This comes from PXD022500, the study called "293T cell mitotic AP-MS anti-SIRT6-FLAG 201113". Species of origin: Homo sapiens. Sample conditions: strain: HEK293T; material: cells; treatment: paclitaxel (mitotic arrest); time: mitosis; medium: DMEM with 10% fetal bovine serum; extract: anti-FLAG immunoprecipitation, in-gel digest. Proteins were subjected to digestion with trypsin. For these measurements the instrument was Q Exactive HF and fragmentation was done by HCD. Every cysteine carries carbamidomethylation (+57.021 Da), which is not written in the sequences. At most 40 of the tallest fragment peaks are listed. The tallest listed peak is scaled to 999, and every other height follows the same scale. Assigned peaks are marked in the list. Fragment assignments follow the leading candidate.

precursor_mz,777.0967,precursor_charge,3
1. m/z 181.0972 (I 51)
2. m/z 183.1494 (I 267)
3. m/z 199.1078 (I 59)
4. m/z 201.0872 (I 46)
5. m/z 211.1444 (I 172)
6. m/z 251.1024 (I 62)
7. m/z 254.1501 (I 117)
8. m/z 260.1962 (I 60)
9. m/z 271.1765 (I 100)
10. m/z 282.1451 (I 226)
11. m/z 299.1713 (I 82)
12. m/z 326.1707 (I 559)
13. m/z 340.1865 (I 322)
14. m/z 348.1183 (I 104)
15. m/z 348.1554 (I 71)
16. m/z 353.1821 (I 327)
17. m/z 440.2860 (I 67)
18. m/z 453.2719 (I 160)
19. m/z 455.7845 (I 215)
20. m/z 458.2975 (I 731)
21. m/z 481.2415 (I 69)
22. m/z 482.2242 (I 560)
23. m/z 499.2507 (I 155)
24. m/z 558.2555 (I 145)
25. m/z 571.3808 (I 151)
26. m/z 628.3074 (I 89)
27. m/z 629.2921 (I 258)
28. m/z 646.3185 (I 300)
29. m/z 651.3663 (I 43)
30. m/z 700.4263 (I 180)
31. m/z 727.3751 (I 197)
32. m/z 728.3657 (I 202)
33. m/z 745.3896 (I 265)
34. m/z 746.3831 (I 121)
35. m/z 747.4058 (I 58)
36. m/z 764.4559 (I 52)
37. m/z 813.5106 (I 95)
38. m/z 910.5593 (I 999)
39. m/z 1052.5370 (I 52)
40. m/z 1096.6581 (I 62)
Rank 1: unassigned
Neutral mass: 2328.268 Da